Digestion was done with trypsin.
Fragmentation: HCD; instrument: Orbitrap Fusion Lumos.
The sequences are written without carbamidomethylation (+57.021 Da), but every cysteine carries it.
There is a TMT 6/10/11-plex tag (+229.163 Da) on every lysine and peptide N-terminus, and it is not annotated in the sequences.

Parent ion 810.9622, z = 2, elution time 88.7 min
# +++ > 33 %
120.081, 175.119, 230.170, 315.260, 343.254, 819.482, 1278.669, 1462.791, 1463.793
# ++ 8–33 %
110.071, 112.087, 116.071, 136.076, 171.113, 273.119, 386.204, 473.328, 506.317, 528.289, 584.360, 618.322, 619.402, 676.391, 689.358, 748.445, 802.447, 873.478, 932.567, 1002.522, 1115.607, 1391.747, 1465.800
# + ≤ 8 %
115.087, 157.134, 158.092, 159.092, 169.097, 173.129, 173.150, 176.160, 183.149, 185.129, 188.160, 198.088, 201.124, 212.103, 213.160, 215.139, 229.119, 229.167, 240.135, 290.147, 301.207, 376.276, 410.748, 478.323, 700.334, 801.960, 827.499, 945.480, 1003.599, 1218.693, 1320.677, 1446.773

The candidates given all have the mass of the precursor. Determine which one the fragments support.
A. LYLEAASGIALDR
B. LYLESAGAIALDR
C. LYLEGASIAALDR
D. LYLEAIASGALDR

D
Ion matches (b and y): 14 for A, 12 for B, 12 for C and 17 for D.

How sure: confident, 99%
Fragment assignments: {"y1+ +R": 175.12, "y2+ +D": 290.15, "y6+": 618.32, "y7+ +A": 689.36, "y8+ +I": 802.45, "y9+ +A": 873.48, "y10+ +E": 1002.52, "y11+ +L": 1115.61, "y12+ +Y": 1278.67, "b1+ +L": 343.25, "b2+ +Y": 506.32, "b3+ +L": 619.40, "b4+ +E": 748.45, "b5+ +A": 819.48, "b6+ +I": 932.57, "b7+ +A": 1003.60, "b10+ +SGA": 1218.69, "y1-NH3+": 158.09, "y2-NH3+": 273.12, "y3-NH3+": 386.20, "a1+": 315.26, "a2+": 478.32, "p-H2O++": 801.96, "internal AI-CO": 157.13, "internal AI": 185.13, "internal LD-CO": 201.12, "internal LD": 229.12, "immonium R-NH3": 112.09, "immonium Y": 136.08, "whole tag": 230.17}